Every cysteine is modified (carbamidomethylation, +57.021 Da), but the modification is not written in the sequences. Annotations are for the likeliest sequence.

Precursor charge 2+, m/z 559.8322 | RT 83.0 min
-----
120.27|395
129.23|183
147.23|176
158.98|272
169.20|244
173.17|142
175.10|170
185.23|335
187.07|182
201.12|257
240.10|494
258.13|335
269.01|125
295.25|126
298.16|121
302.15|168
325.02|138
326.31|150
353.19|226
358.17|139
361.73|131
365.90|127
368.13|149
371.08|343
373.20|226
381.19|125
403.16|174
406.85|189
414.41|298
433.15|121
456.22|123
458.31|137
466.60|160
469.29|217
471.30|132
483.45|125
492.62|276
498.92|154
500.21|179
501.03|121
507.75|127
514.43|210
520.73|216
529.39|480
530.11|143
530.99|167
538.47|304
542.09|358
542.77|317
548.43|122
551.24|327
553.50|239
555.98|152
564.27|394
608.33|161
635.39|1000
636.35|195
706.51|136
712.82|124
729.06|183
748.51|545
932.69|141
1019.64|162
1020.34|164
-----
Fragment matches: y1 175.10, y4 564.27, y5 635.39, y6 748.51, y8 932.69, y9 1019.64, b2 187.07, b3 258.13, b4 371.08, b3-H2O 240.10, b4-H2O 353.19, parent-H2O++ 551.24, immonium F 120.27, y5 M+1 636.35
Match: VSALIAFLER (prob. 99%)
Mods: none; Mass error: +0.3 ppm; Matched intensity: 34%; Backbone bonds with an ion: 7 of 9; Order not fixed by the main ion series: F7-E9

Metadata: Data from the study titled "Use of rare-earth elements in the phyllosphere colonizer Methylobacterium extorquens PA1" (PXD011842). The sample under study is from Methylorubrum extorquens PA1. Recorded for this sample: strain: PA1; material: bacterial cells; setting: in planta (Arabidopsis thaliana phyllosphere). Cleaved with trypsin. Acquired on Orbitrap Fusion with HCD. Fragments were measured at unit resolution, so match them within 0.5 m/z.